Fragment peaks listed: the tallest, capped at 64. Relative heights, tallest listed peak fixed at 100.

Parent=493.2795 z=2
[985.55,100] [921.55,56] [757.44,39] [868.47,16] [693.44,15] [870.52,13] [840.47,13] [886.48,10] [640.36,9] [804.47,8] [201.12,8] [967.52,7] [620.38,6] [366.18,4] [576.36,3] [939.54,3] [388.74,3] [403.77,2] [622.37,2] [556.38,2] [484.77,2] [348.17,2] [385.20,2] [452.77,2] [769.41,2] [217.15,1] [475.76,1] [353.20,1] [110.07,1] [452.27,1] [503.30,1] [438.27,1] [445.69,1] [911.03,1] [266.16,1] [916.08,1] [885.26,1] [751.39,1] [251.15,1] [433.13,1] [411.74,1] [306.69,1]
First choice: DIHKKM(ox)VV (99%)
Calculated monoisotopic mass: 984.5426 Da
Explained intensity: 68%
Cleavages seen: 6 of 7
From protein: Calcineurin subunit B type 1 (PPP3R1, P63098)
Location: 161-168
Species: Homo sapiens
Measured neutral mass: 984.544 Da
Annotated peaks:
  110.07 Imm-H
  201.12 a2+
  217.15 y2+
  348.17 b3-H2O+
  366.18 b3+
  385.20 b6++
  484.77 parent-NH3++
  503.30 int. KKM(ox)V
  556.38 y5-CH4SO+
  620.38 y5+
  622.37 b5+
  693.44 y6-CH4SO+
  751.39 b6-H2O+
  757.44 y6+
  769.41 b6+
  804.47 b7-CH4SO+
  840.47 a7+
  868.47 b7+
  870.52 y7+
  985.55 parent+

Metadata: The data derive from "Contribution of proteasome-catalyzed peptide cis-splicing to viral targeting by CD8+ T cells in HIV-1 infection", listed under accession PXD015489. The sample was obtained from Homo sapiens. The sample: strain: C8166; material: T cell line cells; treatment: HIV-1 IIIB infection; extract: HLA class I-bound peptides (W6/32 immunoprecipitation). The spectra come from peptides that were not subjected to protease digestion. Data were collected on Orbitrap Fusion Lumos.